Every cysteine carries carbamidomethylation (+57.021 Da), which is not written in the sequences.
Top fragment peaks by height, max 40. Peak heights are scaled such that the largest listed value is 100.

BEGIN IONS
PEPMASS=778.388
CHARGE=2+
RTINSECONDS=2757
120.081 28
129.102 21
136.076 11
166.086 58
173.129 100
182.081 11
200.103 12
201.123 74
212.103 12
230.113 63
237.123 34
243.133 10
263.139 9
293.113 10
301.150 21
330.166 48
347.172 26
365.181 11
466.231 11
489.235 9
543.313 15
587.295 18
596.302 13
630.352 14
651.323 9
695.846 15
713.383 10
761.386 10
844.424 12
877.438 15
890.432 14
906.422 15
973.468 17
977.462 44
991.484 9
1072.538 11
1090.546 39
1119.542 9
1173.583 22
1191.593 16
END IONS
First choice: SLEMSKTEALTQAF, 99%
Calculated mass: 1554.7600 Da; Explained intensity: 81%; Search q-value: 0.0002; Protein match: RuvB-like 2 (RUVBL2, Q9Y230); Observed mass: 1554.761 Da; Order not fixed by the main ion series: S1-L2, M4-E8
Peak identities: 120.08 is imm F, 166.09 is y1, 173.13 is a2, 200.10 is int. QA, 201.12 is b2, 212.10 is int. TQ-18, 230.11 is int. TQ, 237.12 is y2, 243.13 is int. LE, 301.15 is int. TQA, 330.17 is b3, 347.17 is y3-18, 365.18 is y3, 466.23 is y4, 489.24 is b9^2+, 587.30 is b11-18^2+, 596.30 is b11^2+, 651.32 is b12-18^2+, 695.85 is b13^2+, 761.39 is y7-18, 906.42 is b8, 977.46 is b9, 1072.54 is b10-18, 1090.55 is b10, 1173.58 is b11-18, 1191.59 is b11

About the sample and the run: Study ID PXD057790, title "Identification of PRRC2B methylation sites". This sample is of Homo sapiens origin. Digestion of the proteins employed chymotrypsin. Instrument and fragmentation method: Q Exactive, HCD.